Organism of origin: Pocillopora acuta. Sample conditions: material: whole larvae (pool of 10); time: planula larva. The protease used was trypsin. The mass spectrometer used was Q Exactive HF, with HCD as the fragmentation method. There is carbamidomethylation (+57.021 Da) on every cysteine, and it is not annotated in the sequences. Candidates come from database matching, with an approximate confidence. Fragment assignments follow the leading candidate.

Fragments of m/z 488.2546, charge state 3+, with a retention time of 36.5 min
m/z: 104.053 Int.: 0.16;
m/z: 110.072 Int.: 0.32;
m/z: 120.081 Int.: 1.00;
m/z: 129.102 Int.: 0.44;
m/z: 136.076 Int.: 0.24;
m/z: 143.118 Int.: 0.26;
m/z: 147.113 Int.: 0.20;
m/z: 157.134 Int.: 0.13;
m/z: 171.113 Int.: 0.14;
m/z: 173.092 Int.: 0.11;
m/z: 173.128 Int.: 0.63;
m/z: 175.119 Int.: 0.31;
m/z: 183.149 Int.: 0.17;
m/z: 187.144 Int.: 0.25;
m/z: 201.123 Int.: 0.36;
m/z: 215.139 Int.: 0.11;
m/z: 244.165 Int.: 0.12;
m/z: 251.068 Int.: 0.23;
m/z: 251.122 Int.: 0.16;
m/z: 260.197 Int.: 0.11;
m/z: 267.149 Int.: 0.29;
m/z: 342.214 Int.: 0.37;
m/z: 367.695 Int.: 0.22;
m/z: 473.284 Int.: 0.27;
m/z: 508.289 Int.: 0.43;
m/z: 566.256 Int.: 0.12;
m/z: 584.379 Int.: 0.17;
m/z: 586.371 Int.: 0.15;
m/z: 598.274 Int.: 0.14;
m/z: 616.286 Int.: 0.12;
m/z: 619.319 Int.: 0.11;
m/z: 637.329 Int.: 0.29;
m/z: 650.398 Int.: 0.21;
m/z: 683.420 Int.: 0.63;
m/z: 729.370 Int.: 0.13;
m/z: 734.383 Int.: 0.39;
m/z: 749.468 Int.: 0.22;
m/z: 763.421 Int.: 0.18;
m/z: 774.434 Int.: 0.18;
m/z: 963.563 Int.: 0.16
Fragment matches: 175.119 -> y1, 508.289 -> y4, 637.329 -> y5, 734.383 -> y6, 367.695 -> y6^2, 616.286 -> b5, 729.370 -> b6, 619.319 -> y5-H2O, 598.274 -> b5-H2O, 104.053 -> imm(M), 110.072 -> imm(H), 120.081 -> imm(F)
Assignment: MLHSFLPESFVR, very likely
Elemental formula: C68H103N17O17S | Precursor error: -1.3 ppm | Explained intensity: 35% | Bonds covered: 5 of 11 | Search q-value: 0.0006 | Measured neutral mass: 1461.742 Da